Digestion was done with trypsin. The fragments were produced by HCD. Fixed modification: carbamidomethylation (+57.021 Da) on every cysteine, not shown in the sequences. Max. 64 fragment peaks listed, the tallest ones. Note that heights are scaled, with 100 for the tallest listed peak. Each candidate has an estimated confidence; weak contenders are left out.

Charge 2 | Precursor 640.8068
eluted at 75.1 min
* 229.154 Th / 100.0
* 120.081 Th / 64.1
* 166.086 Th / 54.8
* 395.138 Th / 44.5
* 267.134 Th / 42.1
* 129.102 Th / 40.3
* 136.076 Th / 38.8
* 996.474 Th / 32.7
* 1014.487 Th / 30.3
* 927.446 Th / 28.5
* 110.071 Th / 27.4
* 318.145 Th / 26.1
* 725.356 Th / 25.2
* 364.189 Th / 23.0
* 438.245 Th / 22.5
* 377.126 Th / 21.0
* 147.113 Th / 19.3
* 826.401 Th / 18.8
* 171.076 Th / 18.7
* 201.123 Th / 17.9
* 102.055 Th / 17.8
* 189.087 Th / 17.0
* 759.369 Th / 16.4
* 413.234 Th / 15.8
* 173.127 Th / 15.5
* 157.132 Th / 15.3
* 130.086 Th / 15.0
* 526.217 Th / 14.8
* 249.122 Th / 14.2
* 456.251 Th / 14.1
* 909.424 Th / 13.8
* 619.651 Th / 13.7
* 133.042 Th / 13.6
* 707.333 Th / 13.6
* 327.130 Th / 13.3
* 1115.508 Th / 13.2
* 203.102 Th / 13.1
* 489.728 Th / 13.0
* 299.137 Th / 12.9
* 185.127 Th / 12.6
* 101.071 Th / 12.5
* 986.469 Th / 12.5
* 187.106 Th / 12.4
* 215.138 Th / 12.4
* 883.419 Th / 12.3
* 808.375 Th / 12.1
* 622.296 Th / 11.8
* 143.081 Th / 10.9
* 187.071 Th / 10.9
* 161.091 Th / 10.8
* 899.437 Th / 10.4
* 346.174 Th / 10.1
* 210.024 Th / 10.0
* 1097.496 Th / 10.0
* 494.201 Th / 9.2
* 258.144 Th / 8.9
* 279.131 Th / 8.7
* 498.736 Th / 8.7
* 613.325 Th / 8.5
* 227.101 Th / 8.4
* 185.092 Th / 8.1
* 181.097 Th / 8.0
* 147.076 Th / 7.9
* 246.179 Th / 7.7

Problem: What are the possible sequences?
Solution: EGLRPGDTTSTF
ID confidence: 99%

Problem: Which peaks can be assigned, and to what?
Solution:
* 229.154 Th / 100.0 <unknown>
* 120.081 Th / 64.1 <immonium F>
* 166.086 Th / 54.8 <y1>
* 395.138 Th / 44.5 <unknown>
* 267.134 Th / 42.1 <y2>
* 129.102 Th / 40.3 <unknown>
* 136.076 Th / 38.8 <unknown>
* 996.474 Th / 32.7 <b10-H2O>
* 1014.487 Th / 30.3 <b10>
* 927.446 Th / 28.5 <b9>
* 110.071 Th / 27.4 <unknown>
* 318.145 Th / 26.1 <unknown>
* 725.356 Th / 25.2 <b7>
* 364.189 Th / 23.0 <unknown>
* 438.245 Th / 22.5 <b4-H2O>
* 377.126 Th / 21.0 <unknown>
* 147.113 Th / 19.3 <unknown>
* 826.401 Th / 18.8 <b8>
* 171.076 Th / 18.7 <unknown>
* 201.123 Th / 17.9 <unknown>
* 102.055 Th / 17.8 <a1>
* 189.087 Th / 17.0 <unknown>
* 759.369 Th / 16.4 <unknown>
* 413.234 Th / 15.8 <unknown>
* 173.127 Th / 15.5 <unknown>
* 157.132 Th / 15.3 <unknown>
* 130.086 Th / 15.0 <unknown>
* 526.217 Th / 14.8 <unknown>
* 249.122 Th / 14.2 <y2-H2O>
* 456.251 Th / 14.1 <b4>
* 909.424 Th / 13.8 <unknown>
* 619.651 Th / 13.7 <unknown>
* 133.042 Th / 13.6 <unknown>
* 707.333 Th / 13.6 <unknown>
* 327.130 Th / 13.3 <unknown>
* 1115.508 Th / 13.2 <unknown>
* 203.102 Th / 13.1 <unknown>
* 489.728 Th / 13.0 <unknown>
* 299.137 Th / 12.9 <unknown>
* 185.127 Th / 12.6 <unknown>
* 101.071 Th / 12.5 <unknown>
* 986.469 Th / 12.5 <unknown>
* 187.106 Th / 12.4 <unknown>
* 215.138 Th / 12.4 <unknown>
* 883.419 Th / 12.3 <unknown>
* 808.375 Th / 12.1 <unknown>
* 622.296 Th / 11.8 <unknown>
* 143.081 Th / 10.9 <unknown>
* 187.071 Th / 10.9 <b2>
* 161.091 Th / 10.8 <unknown>
* 899.437 Th / 10.4 <unknown>
* 346.174 Th / 10.1 <unknown>
* 210.024 Th / 10.0 <unknown>
* 1097.496 Th / 10.0 <unknown>
* 494.201 Th / 9.2 <unknown>
* 258.144 Th / 8.9 <unknown>
* 279.131 Th / 8.7 <unknown>
* 498.736 Th / 8.7 <b10-H2O 2+>
* 613.325 Th / 8.5 <unknown>
* 227.101 Th / 8.4 <unknown>
* 185.092 Th / 8.1 <unknown>
* 181.097 Th / 8.0 <unknown>
* 147.076 Th / 7.9 <unknown>
* 246.179 Th / 7.7 <unknown>

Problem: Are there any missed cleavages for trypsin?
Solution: No site was missed.

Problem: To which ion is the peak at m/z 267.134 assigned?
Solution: Ion y2 is the peak at m/z 267.134: the last 2 residues (TF), charge 1+.